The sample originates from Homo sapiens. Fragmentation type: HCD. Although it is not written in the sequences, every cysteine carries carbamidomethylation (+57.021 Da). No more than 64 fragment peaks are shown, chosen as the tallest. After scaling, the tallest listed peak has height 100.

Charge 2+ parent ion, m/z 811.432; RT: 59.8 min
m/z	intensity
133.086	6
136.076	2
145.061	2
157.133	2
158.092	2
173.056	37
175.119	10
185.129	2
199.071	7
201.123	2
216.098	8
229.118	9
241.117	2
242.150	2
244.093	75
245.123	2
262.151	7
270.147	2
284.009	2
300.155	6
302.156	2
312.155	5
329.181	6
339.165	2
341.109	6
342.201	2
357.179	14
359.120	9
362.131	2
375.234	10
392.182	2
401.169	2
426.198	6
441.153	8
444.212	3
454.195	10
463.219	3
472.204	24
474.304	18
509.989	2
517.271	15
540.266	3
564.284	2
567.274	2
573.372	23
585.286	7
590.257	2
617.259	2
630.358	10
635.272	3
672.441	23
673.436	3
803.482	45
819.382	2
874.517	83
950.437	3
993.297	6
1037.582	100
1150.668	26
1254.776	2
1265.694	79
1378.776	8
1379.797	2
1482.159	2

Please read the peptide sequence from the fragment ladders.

Converting the precursor at m/z 811.432 (2+) to neutral mass gives 1620.849 Da.

y ladder, starting at 19.018 for water plus a proton, read from the C-terminus:
y1 175.119: +156.101 = R
y2 262.151: +87.032 = S
y3 375.234: +113.083 = L/I
y4 474.304: +99.070 = V
y5 573.372: +99.068 = V
y6 672.441: +99.069 = V
y7 803.482: +131.041 = M
y8 874.517: +71.035 = A
y9 1037.582: +163.065 = Y
y10 1150.668: +113.086 = L/I
y11 1265.694: +115.026 = D
y12 1378.776: +113.082 = L/I
Spacing between the final y ion and MH+: 243.08 = a gap (could be D + Q, or E + N, in either order)

b ions: N-terminus first, starting mass one proton (1.007):
b2 173.056: +172.049 = a gap (could be D + G, in either order)
b3 244.093: +71.037 = A
b4 357.179: +113.086 = L/I
b5 472.204: +115.025 = D
b6 585.286: +113.082 = L/I
b8 819.382: +234.096 = a gap (could be A + Y, or F + S, or H + P, in either order)
b9 950.437: +131.055 = M

Reading, N- to C-terminus: {172.049}ALDLYAMVVVLSR (unresolved stretches are given as masses). L stands for leucine or isoleucine, which have the same mass.

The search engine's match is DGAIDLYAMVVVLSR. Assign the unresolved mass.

- DG: calculated 172.048, observed 172.049
Its calculated mass is 1620.855 Da, and the precursor gives 1620.849.

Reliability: 0.99
Fragment annotation: 136.076 is immonium Y | 145.061 is a2 | 157.133 is internal AI-28 | 158.092 is y1-17 | 173.056 is b2 | 175.119 is y1 | 185.129 is internal AI | 201.123 is internal LS | 216.098 is a3 | 229.118 is internal ID | 242.150 is internal GAI | 244.093 is b3 | 245.123 is y2-17 | 262.151 is y2 | 300.155 is internal AID | 302.156 is internal AMV | 329.181 is a4 | 339.165 is b4-18 | 342.201 is internal IDL | 357.179 is b4 | 375.234 is y3 | 392.182 is internal DLY | 444.212 is a5 | 454.195 is b5-18 | 463.219 is internal DLYA | 472.204 is b5 | 474.304 is y4 | 567.274 is b6-18 | 573.372 is y5 | 585.286 is b6 | 672.441 is y6 | 803.482 is y7 | 819.382 is b8 | 874.517 is y8 | 950.437 is b9 | 1037.582 is y9 | 1150.668 is y10 | 1265.694 is y11 | 1378.776 is y12